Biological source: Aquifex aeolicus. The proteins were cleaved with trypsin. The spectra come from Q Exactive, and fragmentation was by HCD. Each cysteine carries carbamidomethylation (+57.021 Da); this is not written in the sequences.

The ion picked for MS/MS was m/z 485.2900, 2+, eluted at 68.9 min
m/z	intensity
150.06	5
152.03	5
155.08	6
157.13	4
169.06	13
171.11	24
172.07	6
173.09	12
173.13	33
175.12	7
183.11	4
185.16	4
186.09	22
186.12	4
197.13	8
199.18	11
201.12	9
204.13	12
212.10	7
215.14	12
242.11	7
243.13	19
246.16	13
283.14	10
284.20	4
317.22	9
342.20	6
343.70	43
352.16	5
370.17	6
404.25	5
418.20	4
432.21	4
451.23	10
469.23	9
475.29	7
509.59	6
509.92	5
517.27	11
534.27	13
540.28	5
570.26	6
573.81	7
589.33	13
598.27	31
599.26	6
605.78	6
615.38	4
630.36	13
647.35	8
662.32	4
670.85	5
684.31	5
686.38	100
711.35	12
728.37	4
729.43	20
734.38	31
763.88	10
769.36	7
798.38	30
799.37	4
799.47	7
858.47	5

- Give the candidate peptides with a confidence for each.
  GIIPNASVAK
Certainty: confident, 99%

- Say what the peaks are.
  y3 at 317.22, y4 at 404.25, y5 at 475.29, y6 at 589.33, y7 at 686.38, y7(2+) at 343.70, y8 at 799.47, b2 at 171.11, b3 at 284.20, y2-NH3 at 201.12, int PNA at 283.14, int PNAS at 370.17, int PNASVA at 540.28

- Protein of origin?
  Uncharacterized protein aq_1436 (aq_1436, O67427), residues 163 to 172.

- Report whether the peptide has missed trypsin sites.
  There are none.